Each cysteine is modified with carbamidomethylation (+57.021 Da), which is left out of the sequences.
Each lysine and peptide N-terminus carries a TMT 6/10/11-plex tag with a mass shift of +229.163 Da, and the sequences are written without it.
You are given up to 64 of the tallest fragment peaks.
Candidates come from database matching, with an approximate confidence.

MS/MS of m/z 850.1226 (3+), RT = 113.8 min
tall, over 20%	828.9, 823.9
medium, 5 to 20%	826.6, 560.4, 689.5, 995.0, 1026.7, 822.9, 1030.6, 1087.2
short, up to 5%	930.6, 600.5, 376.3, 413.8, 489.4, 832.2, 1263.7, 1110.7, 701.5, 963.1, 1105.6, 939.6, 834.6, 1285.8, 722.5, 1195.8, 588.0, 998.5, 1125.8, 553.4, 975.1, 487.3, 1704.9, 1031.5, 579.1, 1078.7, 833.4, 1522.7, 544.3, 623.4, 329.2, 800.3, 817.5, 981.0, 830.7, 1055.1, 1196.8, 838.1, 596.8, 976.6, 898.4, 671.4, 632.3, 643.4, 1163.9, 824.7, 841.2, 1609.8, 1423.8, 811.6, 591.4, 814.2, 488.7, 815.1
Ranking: {"VSALTQM(+15.99)ESACVSIHEALK": "99%"}
PTMs: oxidation on M7 | Share of listed intensity explained: 35% | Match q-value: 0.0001 | Observed mass: 2547.346 Da | Order not shown by the fragments: S2-L4, Q6-E8, S9-A10
Labelled peaks: y1 376.3, y2 489.4, y3 560.4, y4 689.5, y5 826.6, y5^2 413.8, y6 939.6, y7 1026.7, y8 1125.8, y9 1285.8, y11^2 722.5, y18^2 1110.7, b4 600.5, b5 701.5, b8 1105.6, b10 1263.7, b11 1423.8, b13 1609.8, b15^2 930.6, b16^2 995.0, b17^2 1030.6, b18^2 1087.2, b9-H2O^2 588.0

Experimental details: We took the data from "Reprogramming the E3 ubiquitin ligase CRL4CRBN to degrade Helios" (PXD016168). Sample organism: Homo sapiens. Sample details: run type: fraction series; strain: Jurkat; material: cells; health: T-cell acute lymphoblastic leukemia cell line; time: 4 hours; tmt channels: vehicle (DMSO) x3, ALV1 1 µM, ALV2 1 µM; fraction: 11. Digested with trypsin. Mass spectrometer Orbitrap Fusion Lumos, fragmentation CID. Fragment m/z values are accurate only to about 0.5.